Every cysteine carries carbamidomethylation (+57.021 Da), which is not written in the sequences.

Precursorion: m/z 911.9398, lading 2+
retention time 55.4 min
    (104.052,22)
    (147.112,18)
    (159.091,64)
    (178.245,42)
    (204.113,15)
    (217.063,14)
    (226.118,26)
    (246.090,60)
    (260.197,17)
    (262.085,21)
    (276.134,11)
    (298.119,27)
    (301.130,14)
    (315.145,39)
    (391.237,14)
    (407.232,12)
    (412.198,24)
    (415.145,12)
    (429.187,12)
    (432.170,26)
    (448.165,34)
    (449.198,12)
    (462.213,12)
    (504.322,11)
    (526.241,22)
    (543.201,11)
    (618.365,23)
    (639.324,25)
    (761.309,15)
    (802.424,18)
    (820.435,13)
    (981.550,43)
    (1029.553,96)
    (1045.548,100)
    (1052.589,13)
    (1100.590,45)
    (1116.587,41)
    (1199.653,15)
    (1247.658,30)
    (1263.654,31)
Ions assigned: 104.052 = M immonium | 147.112 = y1 | 159.091 = W immonium | 226.118 = PQ internal | 246.090 = b2 | 260.197 = y2 | 276.134 = QF internal | 301.130 = NW internal | 315.145 = WQ internal | 407.232 = y3 | 412.198 = PQW internal | 415.145 = b3-NH3 | 429.187 = NWQ internal | 432.170 = b3 | 462.213 = WQF internal | 526.241 = PQWN internal | 543.201 = b4-NH3 | 639.324 = PQWNL internal | 761.309 = b6-NH3 | 820.435 = y6 | 981.550 = y8-CH4SO | 1045.548 = y8 | 1052.589 = y9-CH4SO | 1116.587 = y9 | 1199.653 = y10-CH4SO | 1263.654 = y10
Proposed sequence: MNWQFAPQWNLM(ox)LK
Match confidence: 0.60
Next best: MNWQFAPQW(ox)NLMLK (confidence 0.35)

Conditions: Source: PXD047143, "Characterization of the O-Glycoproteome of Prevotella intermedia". The sample was prepared from Prevotella intermedia ATCC 25611 = DSM 20706. Conditions of this sample: strain: ATCC 25611. Proteins were subjected to digestion with trypsin. Acquisition instrument: Orbitrap Fusion Lumos.